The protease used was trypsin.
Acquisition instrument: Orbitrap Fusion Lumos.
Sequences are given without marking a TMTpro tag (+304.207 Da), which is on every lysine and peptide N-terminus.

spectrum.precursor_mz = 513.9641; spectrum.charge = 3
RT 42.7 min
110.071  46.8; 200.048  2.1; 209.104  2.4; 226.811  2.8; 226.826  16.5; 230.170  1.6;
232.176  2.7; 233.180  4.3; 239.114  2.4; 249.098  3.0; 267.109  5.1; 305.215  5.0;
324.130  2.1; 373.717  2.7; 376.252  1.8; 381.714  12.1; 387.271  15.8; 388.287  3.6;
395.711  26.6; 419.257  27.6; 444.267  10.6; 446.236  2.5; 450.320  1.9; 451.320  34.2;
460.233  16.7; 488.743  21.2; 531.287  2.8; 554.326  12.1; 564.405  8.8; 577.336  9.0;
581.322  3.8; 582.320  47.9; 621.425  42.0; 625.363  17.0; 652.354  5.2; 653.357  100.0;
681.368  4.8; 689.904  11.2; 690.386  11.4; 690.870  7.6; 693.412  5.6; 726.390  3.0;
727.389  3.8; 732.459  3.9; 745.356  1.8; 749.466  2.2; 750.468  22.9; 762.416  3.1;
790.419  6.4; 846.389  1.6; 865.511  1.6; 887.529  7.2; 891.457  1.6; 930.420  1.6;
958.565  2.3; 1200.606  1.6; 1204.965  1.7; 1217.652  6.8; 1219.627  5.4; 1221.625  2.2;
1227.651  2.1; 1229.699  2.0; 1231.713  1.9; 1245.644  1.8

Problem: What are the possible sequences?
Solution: NYAHEGLK, 0.99

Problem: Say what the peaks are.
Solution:
imm. H: 110.071
AH internal: 209.104
HE-CO internal: 239.114
HE-H2O internal: 249.098
HE internal: 267.109
cleaved tag: 305.215
HEG internal: 324.130
b4^2: 395.711
b1: 419.257
y5^2: 444.267
y1: 451.320
b5^2: 460.233
b6^2: 488.743
a2: 554.326
y2: 564.405
b2: 582.320
y3: 621.425
a3: 625.363
b3: 653.357
y4-H2O: 732.459
y4: 750.468
a4: 762.416
b4: 790.419
y5: 887.529
y6: 958.565

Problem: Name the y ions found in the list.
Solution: y1, y2, y3, y4, y5 and y6.